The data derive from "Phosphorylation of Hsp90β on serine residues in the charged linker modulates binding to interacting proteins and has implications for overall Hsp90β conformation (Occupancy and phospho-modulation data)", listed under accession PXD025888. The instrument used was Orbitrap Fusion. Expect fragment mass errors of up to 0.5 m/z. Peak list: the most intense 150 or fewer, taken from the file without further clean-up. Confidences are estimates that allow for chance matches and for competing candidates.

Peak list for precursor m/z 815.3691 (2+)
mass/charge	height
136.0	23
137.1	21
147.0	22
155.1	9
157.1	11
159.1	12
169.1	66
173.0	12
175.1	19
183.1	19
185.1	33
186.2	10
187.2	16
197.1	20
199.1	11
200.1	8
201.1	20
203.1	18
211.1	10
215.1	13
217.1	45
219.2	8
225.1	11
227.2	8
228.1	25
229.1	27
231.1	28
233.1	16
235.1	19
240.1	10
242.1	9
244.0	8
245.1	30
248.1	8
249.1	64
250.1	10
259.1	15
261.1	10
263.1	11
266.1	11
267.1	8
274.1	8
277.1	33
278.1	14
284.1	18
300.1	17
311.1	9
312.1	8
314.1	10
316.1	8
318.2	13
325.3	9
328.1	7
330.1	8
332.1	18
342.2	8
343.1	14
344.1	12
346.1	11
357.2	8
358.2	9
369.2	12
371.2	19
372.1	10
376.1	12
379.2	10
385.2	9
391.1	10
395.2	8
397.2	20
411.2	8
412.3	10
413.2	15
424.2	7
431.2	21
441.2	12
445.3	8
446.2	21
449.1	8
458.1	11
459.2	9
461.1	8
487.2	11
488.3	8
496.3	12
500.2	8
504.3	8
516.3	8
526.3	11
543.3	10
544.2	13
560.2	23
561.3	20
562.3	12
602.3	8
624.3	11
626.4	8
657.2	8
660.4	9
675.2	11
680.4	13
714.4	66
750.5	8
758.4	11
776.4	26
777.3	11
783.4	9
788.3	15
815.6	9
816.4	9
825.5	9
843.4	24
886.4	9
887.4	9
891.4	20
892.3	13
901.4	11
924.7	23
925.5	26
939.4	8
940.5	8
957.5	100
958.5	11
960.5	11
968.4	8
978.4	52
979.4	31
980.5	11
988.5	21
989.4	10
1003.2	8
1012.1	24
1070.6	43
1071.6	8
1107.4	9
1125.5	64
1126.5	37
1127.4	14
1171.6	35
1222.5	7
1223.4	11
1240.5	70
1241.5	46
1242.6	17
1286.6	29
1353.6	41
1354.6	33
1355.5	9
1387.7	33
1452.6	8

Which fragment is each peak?
y1 185.1 | y2 332.1 | y3 431.2 | y4 560.2 | y5 675.2 | y6 776.4 | y7 891.4 | y7²⁺ 446.2 | y8 978.4 | y9 1125.5 | y10 1240.5 | y11 1353.6 | b2 277.1 | y2-H2O 314.1 | y3-H2O 413.2 | y4-NH3 543.3 | y5-H2O 657.2 | y6-H2O 758.4 | y9-H2O 1107.4 | y10-H2O 1222.5 | y10-NH3 1223.4 | b2-H2O 259.1 | b4-H2O 487.2 | a2 249.1 | a5 624.3 | y6 13C 777.3 | y7 13C 892.3 | y8 13C 979.4 | y9 13C 1126.5 | y10 13C 1241.5 | y11 13C 1354.6

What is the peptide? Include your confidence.
EFIDFSDTDEVFR[+10.0083]
Probability correct: 99%
Alternatives: none close

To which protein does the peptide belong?
Exportin-4 (XPO4, Q9C0E2), residues 925 to 937.

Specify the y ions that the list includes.
y1, y2, y3, y4, y5, y6, y7, y8, y9, y10 and y11.

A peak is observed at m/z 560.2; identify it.
m/z 560.2 corresponds to y4, i.e. the last 4 residues (EVFR), charge 1+.

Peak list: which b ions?
b2.